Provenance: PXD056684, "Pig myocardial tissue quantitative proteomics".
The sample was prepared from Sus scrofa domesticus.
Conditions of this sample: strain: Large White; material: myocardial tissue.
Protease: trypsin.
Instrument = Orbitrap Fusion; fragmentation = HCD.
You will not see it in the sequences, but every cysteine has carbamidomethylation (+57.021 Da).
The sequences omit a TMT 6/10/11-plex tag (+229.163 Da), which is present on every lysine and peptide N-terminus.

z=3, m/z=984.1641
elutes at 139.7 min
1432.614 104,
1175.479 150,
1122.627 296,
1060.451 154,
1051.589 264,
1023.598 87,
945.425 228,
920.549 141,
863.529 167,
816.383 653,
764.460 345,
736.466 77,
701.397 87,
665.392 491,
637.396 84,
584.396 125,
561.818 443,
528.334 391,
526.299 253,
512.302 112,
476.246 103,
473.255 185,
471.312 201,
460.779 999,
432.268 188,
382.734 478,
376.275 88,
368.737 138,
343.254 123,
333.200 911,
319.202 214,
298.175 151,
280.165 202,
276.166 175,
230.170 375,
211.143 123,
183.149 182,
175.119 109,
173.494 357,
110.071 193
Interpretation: LGQHVVGMAPLSVGSLDDEPGGEAETR [99%]
Elemental formula: C122[13C]4H205N34[15N]O44S
Calculated mass: 2949.4705 Da
Precursor error: -0.0 ppm
Backbone bonds with an ion: 16 of 26
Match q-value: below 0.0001
Protein match: Elongation factor Ts, mitochondrial (TSFM, A0A8D1KUS8)
Residues: 314-340
Organism: Sus scrofa
Precursor neutral mass: 2949.470 Da
Explained peaks:
1432.614 104 <y14>,
1175.479 150 <y11>,
1122.627 296 <b9>,
1060.451 154 <y10>,
1051.589 264 <b8>,
1023.598 87 <a8>,
945.425 228 <y9>,
920.549 141 <b7>,
863.529 167 <b6>,
816.383 653 <y8>,
764.460 345 <b5>,
736.466 77 <a5>,
701.397 87 <b12-H2O 2+>,
665.392 491 <b4>,
637.396 84 <a4>,
584.396 125 <?>,
561.818 443 <b9 2+>,
528.334 391 <b3>,
526.299 253 <b8 2+>,
512.302 112 <?>,
476.246 103 <y4>,
473.255 185 <?>,
471.312 201 <?>,
460.779 999 <b7 2+>,
432.268 188 <b6 2+>,
382.734 478 <b5 2+>,
376.275 88 <?>,
368.737 138 <?>,
343.254 123 <b1>,
333.200 911 <b4 2+>,
319.202 214 <?>,
298.175 151 <int(PLS)>,
280.165 202 <int(PLS-H2O)>,
276.166 175 <y2>,
230.170 375 <intact tag>,
211.143 123 <int(PL)>,
183.149 182 <int(PL-CO)>,
175.119 109 <y1>,
173.494 357 <?>,
110.071 193 <imm. H>